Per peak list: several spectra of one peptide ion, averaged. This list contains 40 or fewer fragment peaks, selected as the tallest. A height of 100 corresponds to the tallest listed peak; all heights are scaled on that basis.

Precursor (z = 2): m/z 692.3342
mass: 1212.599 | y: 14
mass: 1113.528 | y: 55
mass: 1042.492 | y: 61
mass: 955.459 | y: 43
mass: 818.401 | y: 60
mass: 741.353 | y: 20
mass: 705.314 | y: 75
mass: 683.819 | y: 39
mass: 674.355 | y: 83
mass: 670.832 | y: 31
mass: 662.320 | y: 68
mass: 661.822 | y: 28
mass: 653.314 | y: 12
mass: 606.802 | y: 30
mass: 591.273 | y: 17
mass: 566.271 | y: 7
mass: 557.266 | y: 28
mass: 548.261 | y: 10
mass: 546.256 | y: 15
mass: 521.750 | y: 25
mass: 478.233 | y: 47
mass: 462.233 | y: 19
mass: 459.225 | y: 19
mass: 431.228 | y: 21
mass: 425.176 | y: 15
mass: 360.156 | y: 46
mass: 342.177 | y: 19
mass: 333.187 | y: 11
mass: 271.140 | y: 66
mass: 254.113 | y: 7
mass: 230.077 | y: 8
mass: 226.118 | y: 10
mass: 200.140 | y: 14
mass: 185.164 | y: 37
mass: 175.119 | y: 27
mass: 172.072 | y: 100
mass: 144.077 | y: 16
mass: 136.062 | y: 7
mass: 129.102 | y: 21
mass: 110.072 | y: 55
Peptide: (carb)-QVASHINEETGR
ID confidence: firm
PTMs: carbamylation on the N-terminus | Matched intensity: 70% | Backbone bonds with an ion: 10 of 11 | Protein match: Uncharacterized oxidoreductase YciK (yciK, P31808) | Protein positions: 51-62
Fragment assignments: 172.072 -> b1, 705.314 -> y6, 662.320 -> b6-NH3, 271.140 -> b2, 1042.492 -> y9, 818.401 -> y7, 110.072 -> imm(H), 1113.528 -> y10, 478.233 -> y8(2+), 955.459 -> y8, 683.819 -> p-NH3(2+), 606.802 -> y11(2+), 557.266 -> y10(2+), 175.119 -> y1, 521.750 -> y9(2+), 342.177 -> b3, 462.233 -> y4, 591.273 -> y5, 144.077 -> a1, 1212.599 -> y11, 333.187 -> y3, 548.261 -> b5-H2O, 254.113 -> b2-NH3, 566.271 -> b5

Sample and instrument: The biological material was derived from Escherichia coli. Frag. method: HCD.